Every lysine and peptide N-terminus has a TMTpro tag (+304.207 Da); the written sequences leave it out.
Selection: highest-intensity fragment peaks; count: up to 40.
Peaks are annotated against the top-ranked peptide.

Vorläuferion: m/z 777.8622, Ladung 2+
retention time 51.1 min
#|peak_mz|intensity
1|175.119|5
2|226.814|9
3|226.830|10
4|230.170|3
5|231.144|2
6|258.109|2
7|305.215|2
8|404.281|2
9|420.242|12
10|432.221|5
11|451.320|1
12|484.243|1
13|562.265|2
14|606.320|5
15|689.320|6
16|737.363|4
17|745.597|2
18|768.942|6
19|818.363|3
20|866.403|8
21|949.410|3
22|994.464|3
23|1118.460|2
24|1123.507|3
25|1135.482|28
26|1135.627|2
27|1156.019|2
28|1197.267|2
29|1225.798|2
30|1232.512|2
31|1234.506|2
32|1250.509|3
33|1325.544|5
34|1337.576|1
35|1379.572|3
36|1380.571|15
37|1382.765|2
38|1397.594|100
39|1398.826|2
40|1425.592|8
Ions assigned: y1+ = 175.119, y3+ = 432.221, y5+ = 689.320, y6+ = 818.363, y7+ = 949.410, y8+ = 1135.482, b1+ = 420.242, b2+ = 606.320, b3+ = 737.363, b4+ = 866.403, b5+ = 994.464, b6+ = 1123.507, y8-NH3+ = 1118.460, whole tag = 305.215
Best candidate: DWMEQEQER
Certainty: high
Close rivals: n/a
Molecular formula: C59[13C]7H100N16[15N]2O23S | Calculated monoisotopic mass: 1553.7105 Da | Cleavages seen: 7 of 8 | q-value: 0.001 | Termini: one end was not made by the enzyme

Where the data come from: For digestion, trypsin was used. Acquisition instrument: Orbitrap Fusion Lumos.